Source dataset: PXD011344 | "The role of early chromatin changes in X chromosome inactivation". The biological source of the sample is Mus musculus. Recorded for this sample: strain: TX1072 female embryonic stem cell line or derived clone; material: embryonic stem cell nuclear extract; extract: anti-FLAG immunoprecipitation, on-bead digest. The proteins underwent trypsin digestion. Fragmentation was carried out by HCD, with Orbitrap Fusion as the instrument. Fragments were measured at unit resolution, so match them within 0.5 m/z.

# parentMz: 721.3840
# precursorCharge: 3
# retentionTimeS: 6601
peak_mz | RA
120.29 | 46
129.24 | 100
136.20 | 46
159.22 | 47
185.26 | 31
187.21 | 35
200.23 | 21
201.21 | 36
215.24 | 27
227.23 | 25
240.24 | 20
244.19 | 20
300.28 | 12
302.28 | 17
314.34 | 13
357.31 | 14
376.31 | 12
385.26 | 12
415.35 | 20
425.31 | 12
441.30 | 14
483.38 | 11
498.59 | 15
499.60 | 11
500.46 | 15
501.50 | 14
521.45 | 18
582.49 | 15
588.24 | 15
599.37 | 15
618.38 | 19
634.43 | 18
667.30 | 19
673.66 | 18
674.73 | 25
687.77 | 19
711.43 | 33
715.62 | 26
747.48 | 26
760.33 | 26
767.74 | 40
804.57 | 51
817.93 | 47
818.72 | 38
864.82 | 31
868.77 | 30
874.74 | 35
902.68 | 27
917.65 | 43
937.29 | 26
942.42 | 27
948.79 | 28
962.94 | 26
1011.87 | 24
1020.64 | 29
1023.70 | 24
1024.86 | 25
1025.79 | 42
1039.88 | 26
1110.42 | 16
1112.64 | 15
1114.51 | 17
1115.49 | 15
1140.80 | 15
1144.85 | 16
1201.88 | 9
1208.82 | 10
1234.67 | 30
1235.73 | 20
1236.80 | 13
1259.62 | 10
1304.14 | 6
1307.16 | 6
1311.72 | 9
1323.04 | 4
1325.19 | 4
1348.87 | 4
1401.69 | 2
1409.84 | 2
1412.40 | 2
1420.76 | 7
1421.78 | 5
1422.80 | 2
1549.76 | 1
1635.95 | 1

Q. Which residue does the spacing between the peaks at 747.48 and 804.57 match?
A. A difference of 57.09 is observed; it matches glycine (G), residue mass 57.02.

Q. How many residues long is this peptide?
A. The peptide is 19 residues long.

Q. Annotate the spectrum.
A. {"y4": 521.45, "y5": 634.43, "y6": 747.48, "y7": 804.57, "y8": 917.65, "y11": 1234.67, "y12": 1420.76, "y13^2+": 767.74, "y14^2+": 817.93, "y15^2+": 874.74, "b3": 300.28, "b4": 415.35, "b16^2+": 864.82, "y1-18": 129.24, "precursor-18^3+": 715.62, "Imm-W": 159.22, "y11 isotope": 1235.73, "y12 isotope": 1421.78}

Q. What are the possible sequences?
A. LGEDITLWGMELGLLSMRK
Est. probability: 0.99

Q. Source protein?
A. Inactive peptidyl-prolyl cis-trans isomerase FKBP6 (Fkbp6, Q91XW8), residues 86 to 104.